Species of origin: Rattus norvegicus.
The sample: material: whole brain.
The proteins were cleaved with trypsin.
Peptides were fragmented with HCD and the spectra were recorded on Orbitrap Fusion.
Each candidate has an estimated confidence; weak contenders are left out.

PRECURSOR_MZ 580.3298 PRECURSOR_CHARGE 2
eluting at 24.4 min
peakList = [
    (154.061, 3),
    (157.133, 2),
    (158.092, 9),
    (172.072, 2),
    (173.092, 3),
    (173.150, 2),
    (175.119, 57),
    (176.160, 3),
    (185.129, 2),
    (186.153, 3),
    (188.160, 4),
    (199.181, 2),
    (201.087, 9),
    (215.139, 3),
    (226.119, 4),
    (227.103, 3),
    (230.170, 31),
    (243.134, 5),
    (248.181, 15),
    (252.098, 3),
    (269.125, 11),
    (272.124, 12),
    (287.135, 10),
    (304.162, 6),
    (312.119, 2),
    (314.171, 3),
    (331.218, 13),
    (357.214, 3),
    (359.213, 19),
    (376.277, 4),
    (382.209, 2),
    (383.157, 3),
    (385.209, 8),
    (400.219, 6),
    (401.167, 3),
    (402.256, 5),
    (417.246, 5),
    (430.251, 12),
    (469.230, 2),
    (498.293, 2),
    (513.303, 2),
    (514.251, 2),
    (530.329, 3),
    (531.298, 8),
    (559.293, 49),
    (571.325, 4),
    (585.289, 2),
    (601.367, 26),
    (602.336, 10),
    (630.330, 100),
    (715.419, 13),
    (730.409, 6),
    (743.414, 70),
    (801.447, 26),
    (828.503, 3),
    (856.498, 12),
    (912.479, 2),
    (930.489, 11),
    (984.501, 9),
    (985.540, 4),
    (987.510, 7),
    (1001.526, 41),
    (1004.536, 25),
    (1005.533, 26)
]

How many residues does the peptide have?
Its length is 8 residues.

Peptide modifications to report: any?
Yes. Modification entry: a TMT 6/10/11-plex tag on the N-terminus.

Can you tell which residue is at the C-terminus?
Arginine, written R.

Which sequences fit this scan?
[+229.1629]-EAEALIER
Probability: 99%

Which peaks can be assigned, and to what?
y1 = 175.119; y2 = 304.162; y3 = 417.246; y4 = 530.329; y5 = 601.367; y6 = 730.409; y7 = 801.447; b1 = 359.213; b2 = 430.251; b3 = 559.293; b4 = 630.330; b5 = 743.414; b6 = 856.498; b7 = 985.540; y1-17 = 158.092; y2-17 = 287.135; y3-17 = 400.219; y4-17 = 513.303; a1 = 331.218; a2 = 402.256; a3 = 531.298; a4 = 602.336; a5 = 715.419; a6 = 828.503; precursor-18(2+) = 571.325; AL-28 internal = 157.133; AE-28 internal = 173.092; AL internal = 185.129; AE internal = 201.087; IE-28 internal = 215.139; IE internal = 243.134; AEA internal = 272.124; EAL internal = 314.171; AEAL internal = 385.209; intact tag = 230.170

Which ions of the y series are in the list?
y1, y2, y3, y4, y5, y6 and y7.

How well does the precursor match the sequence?
A theoretical m/z of 580.3296 puts the error at +0.3 ppm.

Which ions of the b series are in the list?
b1, b2, b3, b4, b5, b6 and b7.

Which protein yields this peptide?
Vacuolar protein sorting-associated protein 52 homolog (Vps52, O55166), residues 618 to 625.